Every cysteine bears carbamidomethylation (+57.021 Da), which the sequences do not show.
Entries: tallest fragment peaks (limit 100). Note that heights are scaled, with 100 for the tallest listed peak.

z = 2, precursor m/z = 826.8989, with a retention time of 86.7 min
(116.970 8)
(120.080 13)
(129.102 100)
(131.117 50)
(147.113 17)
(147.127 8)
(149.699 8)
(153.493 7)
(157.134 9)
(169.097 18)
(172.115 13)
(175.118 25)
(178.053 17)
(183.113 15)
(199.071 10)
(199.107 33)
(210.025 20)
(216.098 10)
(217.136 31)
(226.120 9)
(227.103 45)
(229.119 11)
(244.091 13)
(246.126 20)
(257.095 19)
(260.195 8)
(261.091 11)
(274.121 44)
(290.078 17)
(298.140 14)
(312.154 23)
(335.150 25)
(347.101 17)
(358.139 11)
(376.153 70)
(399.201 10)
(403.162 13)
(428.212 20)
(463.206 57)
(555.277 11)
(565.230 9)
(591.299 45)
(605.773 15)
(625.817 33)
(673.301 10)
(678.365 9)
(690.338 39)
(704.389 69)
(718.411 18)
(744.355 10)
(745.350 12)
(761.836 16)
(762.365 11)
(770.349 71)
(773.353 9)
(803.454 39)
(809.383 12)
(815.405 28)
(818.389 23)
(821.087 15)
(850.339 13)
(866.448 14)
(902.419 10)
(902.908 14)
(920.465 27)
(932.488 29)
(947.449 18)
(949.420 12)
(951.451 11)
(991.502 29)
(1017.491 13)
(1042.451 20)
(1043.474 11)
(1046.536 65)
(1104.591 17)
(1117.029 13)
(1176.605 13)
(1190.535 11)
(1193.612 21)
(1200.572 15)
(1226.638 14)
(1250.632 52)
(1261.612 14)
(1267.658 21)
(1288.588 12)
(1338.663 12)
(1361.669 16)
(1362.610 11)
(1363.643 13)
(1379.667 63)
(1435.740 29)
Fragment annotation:
| m/z | ion |
|---|---|
| 175.118 | y(1) +R |
| 335.150 | y(2) +C |
| 463.206 | y(3) +Q |
| 591.299 | y(4) +K |
| 704.389 | y(5) +L |
| 803.454 | y(6) +V |
| 932.488 | y(7) +E |
| 1046.536 | y(8) +N |
| 1193.612 | y(9) +F |
| 1250.632 | y(10) +G |
| 625.817 | y(10)²⁺ |
| 1379.667 | y(11) +E |
| 690.338 | y(11)²⁺ |
| 770.349 | y(12)²⁺ +C |
| 274.121 | b(2) +LC |
| 403.162 | b(3) +E |
| 850.339 | b(7) |
| 949.420 | b(8) +V |
| 1361.669 | y(11)-H2O |
| 761.836 | y(12)-NH3²⁺ |
| 246.126 | a(2) |
| 818.389 | precursor-NH3²⁺ |
| 216.098 | internal NE-CO |
| 229.119 | internal EV |
| 244.091 | internal NE |
| 290.078 | internal CE |
| 347.101 | internal CEG |
| 120.080 | imm F |
Shortlist: {"LCEGFNEVLKQCR": "almost certain"}
Mods: only the fixed ones
Formula: C69H113N21O22S2
Precursor mass error: +1.3 ppm
Cleavages seen: 12 of 12
Protein match: Coiled-coil-helix-coiled-coil-helix domain-containing protein 2 (CHCHD2, Q9Y6H1)
Position in protein: 133-145

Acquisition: The study covers Homo sapiens and Mus musculus. The peptides come from proteins digested with trypsin. Spectra from Q Exactive.